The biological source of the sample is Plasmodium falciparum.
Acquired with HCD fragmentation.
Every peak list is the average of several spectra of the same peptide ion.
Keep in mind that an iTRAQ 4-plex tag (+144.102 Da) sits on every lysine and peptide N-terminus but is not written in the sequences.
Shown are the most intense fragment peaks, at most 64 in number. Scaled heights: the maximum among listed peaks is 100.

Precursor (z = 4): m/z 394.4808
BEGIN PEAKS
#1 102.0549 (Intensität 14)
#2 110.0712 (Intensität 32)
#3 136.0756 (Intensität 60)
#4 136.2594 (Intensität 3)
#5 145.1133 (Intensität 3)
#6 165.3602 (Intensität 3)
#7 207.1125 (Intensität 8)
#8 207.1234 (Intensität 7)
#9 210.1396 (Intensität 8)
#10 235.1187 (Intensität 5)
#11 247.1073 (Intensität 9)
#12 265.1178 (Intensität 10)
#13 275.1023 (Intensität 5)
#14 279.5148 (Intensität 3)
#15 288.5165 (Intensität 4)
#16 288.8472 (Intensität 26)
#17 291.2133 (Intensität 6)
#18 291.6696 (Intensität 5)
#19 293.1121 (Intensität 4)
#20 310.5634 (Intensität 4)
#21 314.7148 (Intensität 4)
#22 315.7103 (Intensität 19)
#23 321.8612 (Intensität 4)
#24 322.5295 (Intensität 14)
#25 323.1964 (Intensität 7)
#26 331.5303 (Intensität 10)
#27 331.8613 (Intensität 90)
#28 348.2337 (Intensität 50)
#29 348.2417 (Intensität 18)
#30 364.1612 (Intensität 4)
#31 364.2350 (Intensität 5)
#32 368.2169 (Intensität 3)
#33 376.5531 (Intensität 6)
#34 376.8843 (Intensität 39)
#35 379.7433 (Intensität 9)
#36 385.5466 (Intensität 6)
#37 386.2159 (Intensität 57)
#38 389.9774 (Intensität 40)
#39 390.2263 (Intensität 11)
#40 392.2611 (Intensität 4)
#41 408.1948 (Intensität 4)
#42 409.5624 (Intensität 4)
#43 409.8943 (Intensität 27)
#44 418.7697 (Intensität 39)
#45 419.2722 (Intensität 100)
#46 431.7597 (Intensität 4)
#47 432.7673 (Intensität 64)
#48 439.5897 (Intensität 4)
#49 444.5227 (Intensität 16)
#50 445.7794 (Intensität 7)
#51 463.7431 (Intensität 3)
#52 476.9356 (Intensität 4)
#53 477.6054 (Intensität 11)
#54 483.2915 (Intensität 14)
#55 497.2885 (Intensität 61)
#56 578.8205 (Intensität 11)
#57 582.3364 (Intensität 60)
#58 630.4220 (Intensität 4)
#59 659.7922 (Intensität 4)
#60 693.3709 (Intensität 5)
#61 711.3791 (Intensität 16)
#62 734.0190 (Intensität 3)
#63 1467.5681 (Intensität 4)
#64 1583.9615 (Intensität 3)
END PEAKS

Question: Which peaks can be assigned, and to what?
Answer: y1 = 291.21; y2 = 348.23; y3 = 419.27; y3++ = 210.14; y4 = 582.34; y4++ = 291.67; y5 = 711.38; y9+++ = 439.59; b3 = 630.42; b3++ = 315.71; b4++ = 364.24; b5++ = 432.77; b5+++ = 288.85; b6++ = 497.29; b6+++ = 331.86; b7++ = 578.82; b7+++ = 386.22; b8+++ = 409.89; y5-H2O = 693.37; precursor-H2O++++ = 389.98; precursor-NH3++++ = 390.23; internal-PH-CO = 207.12; internal-PH = 235.12; internal-EY-CO = 265.12; internal-EY-H2O = 275.10; internal-EY = 293.11; internal-PHE = 364.16; imm(E) = 102.05; imm(H) = 110.07; imm(Y) = 136.08

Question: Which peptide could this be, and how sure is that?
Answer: NKVPHEYAGK (0.99)